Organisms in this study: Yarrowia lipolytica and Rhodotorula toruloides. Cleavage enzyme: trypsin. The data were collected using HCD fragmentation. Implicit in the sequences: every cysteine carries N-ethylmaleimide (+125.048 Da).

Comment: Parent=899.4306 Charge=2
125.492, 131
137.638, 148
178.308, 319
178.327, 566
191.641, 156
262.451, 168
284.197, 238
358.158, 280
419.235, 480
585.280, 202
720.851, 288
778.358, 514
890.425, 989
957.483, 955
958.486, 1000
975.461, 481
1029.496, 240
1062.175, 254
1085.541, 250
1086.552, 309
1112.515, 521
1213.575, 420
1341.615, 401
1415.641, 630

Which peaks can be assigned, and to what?
419.235 y3 +PFR
975.461 y7
1112.515 y8 +H
1213.575 y9 +T
1341.615 y10 +Q
720.851 y11^2 +V
778.358 y12^2 +D
358.158 b3 +LED
585.280 b5 +VQ
890.425 precursor-H2O^2

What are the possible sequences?
LEDVQTHTQCVPFR, 99%

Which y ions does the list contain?
y3, y7, y8, y9, y10, y11 and y12.